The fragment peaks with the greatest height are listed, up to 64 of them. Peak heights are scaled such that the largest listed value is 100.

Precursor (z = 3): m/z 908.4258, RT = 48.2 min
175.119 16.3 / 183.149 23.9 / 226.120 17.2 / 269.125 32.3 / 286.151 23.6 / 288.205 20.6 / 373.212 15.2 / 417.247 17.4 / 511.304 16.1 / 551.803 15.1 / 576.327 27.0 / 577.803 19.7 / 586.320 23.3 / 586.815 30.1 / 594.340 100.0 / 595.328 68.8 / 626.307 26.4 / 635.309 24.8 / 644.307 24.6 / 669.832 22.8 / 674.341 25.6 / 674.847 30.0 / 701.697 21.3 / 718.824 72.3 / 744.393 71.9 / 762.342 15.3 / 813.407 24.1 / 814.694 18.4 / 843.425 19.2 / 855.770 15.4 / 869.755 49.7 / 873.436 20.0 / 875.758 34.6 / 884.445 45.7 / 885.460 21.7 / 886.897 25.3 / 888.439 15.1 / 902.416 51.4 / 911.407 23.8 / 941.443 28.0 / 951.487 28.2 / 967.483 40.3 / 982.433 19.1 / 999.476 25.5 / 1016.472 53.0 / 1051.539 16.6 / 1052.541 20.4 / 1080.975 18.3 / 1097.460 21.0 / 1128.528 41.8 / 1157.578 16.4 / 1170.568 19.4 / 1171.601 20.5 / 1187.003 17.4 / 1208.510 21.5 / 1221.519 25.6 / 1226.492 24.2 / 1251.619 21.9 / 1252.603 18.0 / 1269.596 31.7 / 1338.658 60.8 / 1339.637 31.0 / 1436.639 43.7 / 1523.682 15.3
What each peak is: 175.119 y1 | 288.205 y2 | 417.247 y3 | 744.393 y6 | 911.407 y7 | 982.433 y8 | 1097.460 y9 | 1226.492 y10 | 1436.639 y12 | 718.824 y12²⁺ | 1523.682 y13 | 762.342 y13²⁺ | 1016.472 y18²⁺ | 286.151 b2 | 511.304 b4 | 644.307 b11²⁺ | 813.407 y7-H3PO4 | 884.445 y8-H3PO4 | 999.476 y9-H3PO4 | 1128.528 y10-H3PO4 | 1208.510 y10-H2O | 1338.658 y12-H3PO4 | 669.832 y12-H3PO4²⁺ | 967.483 y18-H3PO4²⁺ | 1170.568 y21-H3PO4²⁺ | 269.125 b2-NH3 | 594.340 b5-H3PO4 | 551.803 b10-H3PO4²⁺ | 1269.596 b11-H2O | 595.328 b11-H3PO4²⁺ | 635.309 b11-H2O²⁺ | 941.443 b17-H3PO4²⁺ | 1080.975 b19-NH3²⁺ | 875.758 p-H3PO4³⁺ | 902.416 p-H2O³⁺
Candidate peptides:
  ERPKT[+79.9663]PPSNLSPIEDAS[+79.9663]PTEELR - strong
Modifications: phosphorylation on T5 and phosphorylation on S17
Theoretical neutral mass: 2722.2252 Da
Error: +11.1 ppm
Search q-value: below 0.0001
From protein: Protein piccolo (Pclo, Q9QYX7)
Location: 1756-1778
Protein's organism: Mus musculus

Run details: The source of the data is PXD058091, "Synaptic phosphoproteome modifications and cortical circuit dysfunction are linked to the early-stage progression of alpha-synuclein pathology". Sample species: Mus musculus. The sample: strain: C57; material: sensorimotor cortex homogenate; treatment: alpha-synuclein preformed fibrils; time: 3 months post-injection; extract: phosphopeptide enrichment (PolyMAC). The digesting enzyme was trypsin. Recorded with HCD fragmentation (instrument: Orbitrap Fusion Lumos).